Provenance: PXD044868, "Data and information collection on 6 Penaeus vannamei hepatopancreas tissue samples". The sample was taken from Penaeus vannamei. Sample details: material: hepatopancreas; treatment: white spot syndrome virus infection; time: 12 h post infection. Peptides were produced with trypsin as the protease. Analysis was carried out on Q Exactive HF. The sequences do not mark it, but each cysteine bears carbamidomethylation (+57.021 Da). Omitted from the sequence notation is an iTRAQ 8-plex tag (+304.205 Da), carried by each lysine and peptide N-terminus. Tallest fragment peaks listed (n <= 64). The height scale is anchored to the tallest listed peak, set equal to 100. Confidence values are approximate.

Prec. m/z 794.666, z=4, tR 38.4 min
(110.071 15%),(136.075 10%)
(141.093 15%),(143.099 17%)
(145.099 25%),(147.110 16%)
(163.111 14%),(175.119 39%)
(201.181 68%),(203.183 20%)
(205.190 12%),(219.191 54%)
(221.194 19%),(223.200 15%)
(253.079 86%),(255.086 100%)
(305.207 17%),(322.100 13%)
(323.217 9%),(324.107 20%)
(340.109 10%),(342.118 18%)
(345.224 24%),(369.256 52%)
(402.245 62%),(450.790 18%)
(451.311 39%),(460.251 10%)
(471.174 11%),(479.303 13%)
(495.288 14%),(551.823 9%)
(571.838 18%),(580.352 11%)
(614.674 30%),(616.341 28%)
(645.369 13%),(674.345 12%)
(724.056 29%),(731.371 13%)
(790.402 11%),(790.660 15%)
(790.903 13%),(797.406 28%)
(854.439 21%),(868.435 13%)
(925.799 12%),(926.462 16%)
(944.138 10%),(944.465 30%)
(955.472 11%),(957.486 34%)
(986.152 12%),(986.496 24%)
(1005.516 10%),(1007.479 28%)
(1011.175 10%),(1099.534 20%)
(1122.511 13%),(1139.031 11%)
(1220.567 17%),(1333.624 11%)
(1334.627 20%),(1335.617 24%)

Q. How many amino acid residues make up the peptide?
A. It contains 23 residues.

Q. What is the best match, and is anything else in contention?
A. KYGGQFPSRPDNVNFEDVDGVAR
Conf.: secure, 99%

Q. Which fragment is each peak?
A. 136.075 Y immonium; 175.119 y1; 345.224 y3; 369.256 b1^2; 402.245 y4; 450.790 b2^2; 479.303 b3^2; 571.838 b5^2; 614.674 b11^3; 616.341 y6; 645.369 b6^2; 731.371 y7; 790.402 parent-NH3^4; 790.660 parent-NH3^4+i; 944.465 b20^3; 1007.479 y9; 1334.627 y12

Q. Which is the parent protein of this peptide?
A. Hemocyanin (A0A088MK65), residues 280 to 302 (other genes whose proteins hold it: 3).